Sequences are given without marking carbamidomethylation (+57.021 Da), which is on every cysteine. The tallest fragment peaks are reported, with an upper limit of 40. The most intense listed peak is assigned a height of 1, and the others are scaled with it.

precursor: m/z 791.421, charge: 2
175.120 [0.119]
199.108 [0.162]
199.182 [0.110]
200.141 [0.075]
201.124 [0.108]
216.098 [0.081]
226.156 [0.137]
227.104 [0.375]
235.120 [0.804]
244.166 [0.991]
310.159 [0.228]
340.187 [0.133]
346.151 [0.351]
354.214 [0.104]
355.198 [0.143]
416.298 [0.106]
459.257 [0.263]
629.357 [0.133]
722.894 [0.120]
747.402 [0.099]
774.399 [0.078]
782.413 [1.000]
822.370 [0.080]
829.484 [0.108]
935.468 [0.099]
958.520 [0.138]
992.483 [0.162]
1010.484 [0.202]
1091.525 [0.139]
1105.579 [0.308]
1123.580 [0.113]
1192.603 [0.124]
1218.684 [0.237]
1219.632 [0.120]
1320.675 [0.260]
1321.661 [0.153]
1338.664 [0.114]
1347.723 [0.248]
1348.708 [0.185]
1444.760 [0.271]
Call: HPEIFESLGISQPK
Estimated confidence: 99%
Also possible: n/a
Mods: none; Formula: C72H112N18O22; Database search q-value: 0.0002; Precursor neutral mass: 1580.827 Da; Order not fixed by the main ion series: S7-L8, S11-Q12, P13-K14
Matched peaks: 199.108 (internal PE-CO); 201.124 (internal SL); 216.098 (internal SQ); 226.156 (y(2)-H2O); 227.104 (internal PE); 235.120 (b(2)); 244.166 (y(2)); 340.187 (internal PEI); 346.151 (b(3)-H2O); 354.214 (y(3)-H2O); 355.198 (y(3)-NH3); 459.257 (y(4)); 629.357 (y(6)); 722.894 (y(13)++); 782.413 (precursor-H2O++); 822.370 (b(7)-H2O); 829.484 (y(8)); 935.468 (b(8)-H2O); 958.520 (y(9)); 992.483 (b(9)-H2O); 1010.484 (b(9)); 1105.579 (y(10)); 1123.580 (b(10)); 1192.603 (b(11)-H2O); 1218.684 (y(11)); 1320.675 (b(12)-H2O); 1321.661 (b(12)-NH3); 1338.664 (b(12)); 1347.723 (y(12)); 1444.760 (y(13))

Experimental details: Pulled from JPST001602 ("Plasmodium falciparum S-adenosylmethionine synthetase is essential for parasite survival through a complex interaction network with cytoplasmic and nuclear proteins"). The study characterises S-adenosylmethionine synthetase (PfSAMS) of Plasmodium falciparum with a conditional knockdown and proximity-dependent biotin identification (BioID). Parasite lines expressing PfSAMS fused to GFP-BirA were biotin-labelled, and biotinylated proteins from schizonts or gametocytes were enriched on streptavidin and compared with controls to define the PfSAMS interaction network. Sample details: organism: Plasmodium falciparum; strain: NF54; extract: streptavidin pull-down of biotinylated proteins; method: nanoLC-MS/MS Orbitrap Exploris 480 DDA positive mode. Proteins were cut into peptides with trypsin. Note that fragmentation was by HCD.